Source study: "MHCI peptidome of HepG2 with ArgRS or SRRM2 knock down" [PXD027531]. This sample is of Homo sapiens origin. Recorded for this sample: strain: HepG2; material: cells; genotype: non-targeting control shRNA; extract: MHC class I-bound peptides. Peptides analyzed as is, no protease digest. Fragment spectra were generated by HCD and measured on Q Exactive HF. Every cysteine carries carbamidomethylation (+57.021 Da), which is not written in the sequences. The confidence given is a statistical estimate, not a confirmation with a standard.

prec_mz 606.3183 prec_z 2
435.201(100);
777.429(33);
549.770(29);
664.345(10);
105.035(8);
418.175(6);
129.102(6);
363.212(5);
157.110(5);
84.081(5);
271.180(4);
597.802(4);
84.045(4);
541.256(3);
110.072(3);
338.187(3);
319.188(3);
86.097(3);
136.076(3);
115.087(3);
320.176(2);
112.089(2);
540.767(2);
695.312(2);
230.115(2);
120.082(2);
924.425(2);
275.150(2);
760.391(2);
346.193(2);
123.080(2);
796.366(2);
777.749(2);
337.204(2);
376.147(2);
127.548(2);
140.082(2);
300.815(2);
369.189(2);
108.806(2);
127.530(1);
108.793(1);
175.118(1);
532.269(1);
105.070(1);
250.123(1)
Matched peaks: 777.429 is y6; 320.176 is b2; 435.201 is b3; 695.312 is b5; 796.366 is b6; 924.425 is b7; 540.767 is b8^2; 271.180 is y2-NH3; 418.175 is b3-NH3; 597.802 is prec-NH3^2; 230.115 is internal TQ; 84.045 is Q-NH3 immonium; 86.097 is L/I immonium; 136.076 is Y immonium
Best hit: RYDPYTQRI - 99%
Modified residues: none; Monoisotopic mass: 1210.6095 Da; Mass error: +10.4 ppm; Protein match: Phenylalanine-4-hydroxylase (PAH, P00439); Location: 413-421; Neutral mass: 1210.622 Da; Order not shown by the fragments: R1-Y2, P4-Y5